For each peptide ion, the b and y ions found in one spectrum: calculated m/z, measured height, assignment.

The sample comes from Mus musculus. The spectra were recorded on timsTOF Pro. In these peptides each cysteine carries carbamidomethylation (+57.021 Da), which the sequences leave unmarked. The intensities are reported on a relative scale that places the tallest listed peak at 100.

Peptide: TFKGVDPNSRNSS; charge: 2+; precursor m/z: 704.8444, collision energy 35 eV
377.218,82 [b3] 434.240,95 [b4] 533.308,69 [b5] 550.258,66 [y5] 648.335,100 [b6]
664.301,42 [y6] 761.354,57 [y7] 876.381,57 [y8] 975.449,45 [y9] 1032.470,41 [y10]

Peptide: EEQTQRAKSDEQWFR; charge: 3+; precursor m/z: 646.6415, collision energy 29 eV
387.151,93 [b3] 486.249,78 [b8 2+] 508.267,44 [y3] 529.765,48 [b9 2+] 548.265,47 [y8 2+]
636.325,65 [y4] 651.800,37 [b11 2+] 661.834,93 [y10 2+] 725.863,75 [y11 2+] 765.368,58 [y5]
772.358,10 [b6] 776.387,51 [y12 2+] 808.869,30 [b13 2+] 840.416,65 [y13 2+] 843.396,47 [b7]
880.395,76 [y6] 882.403,30 [b14 2+] 904.937,58 [y14 2+] 967.427,100 [y7] 1095.522,30 [y8]

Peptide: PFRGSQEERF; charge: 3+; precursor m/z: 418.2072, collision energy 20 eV
401.696,25 [b7 2+] 451.230,43 [y3] 458.251,22 [b4] 504.746,38 [y8 2+] 545.283,18 [b5]
578.281,100 [y9 2+] 580.273,32 [y4] 673.342,41 [b6] 795.363,20 [y6] 852.385,24 [y7]

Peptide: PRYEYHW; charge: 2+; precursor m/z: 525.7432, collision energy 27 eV
342.156,31 [y2] 417.224,14 [b3] 505.219,15 [y3] 546.267,34 [b4] 634.262,28 [y4]
709.330,100 [b5] 797.325,25 [y5] 846.389,32 [b6] 953.426,24 [y6]

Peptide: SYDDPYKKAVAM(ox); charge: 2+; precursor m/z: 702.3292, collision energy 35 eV
366.130,65 [b3] 407.196,87 [y4] 481.157,92 [b4] 535.291,100 [y5] 663.386,72 [y6]
869.368,88 [b7] 923.502,55 [y8] 997.463,40 [b8] 1068.500,88 [b9]

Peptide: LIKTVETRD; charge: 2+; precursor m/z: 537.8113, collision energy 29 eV
355.270,14 [b3] 391.194,13 [y3] 456.318,21 [b4] 520.236,27 [y4] 555.386,10 [b5]
619.305,45 [y5] 684.429,12 [b6] 720.352,100 [y6] 848.447,64 [y7] 961.531,12 [y8]

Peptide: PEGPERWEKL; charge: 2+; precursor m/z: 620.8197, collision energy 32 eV
389.239,88 [y3] 510.219,64 [b5] 575.319,50 [y4] 666.321,50 [b6] 731.420,57 [y5]
852.400,49 [b7] 860.462,10 [y6] 957.515,70 [y7] 981.442,62 [b8] 1014.537,100 [y8]

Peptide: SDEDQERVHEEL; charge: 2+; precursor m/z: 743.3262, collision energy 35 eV
527.246,74 [y4] 575.194,100 [b5] 782.416,54 [y6] 860.338,12 [b7] 911.458,12 [y7]
959.406,58 [b8] 1039.517,53 [y8] 1096.465,73 [b9]

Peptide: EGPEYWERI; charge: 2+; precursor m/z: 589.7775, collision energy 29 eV
413.167,6 [b4] 417.246,38 [y3] 576.230,10 [b5] 603.325,100 [y4] 762.309,3 [b6]
766.388,82 [y5] 891.352,1 [b7] 895.431,25 [y6] 992.484,3 [y7] 1049.505,6 [y8]

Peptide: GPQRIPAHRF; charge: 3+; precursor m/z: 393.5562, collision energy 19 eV
314.172,64 [y5 2+] 322.187,9 [y2] 325.193,33 [b6 2+] 360.711,23 [b7 2+] 429.241,19 [b8 2+]
439.241,35 [b4] 448.764,37 [y7 2+] 459.246,22 [y3] 512.794,71 [y8 2+] 530.283,54 [y4]
552.325,51 [b5] 561.320,36 [y9 2+] 627.336,100 [y5] 720.415,16 [b7] 740.420,20 [y6]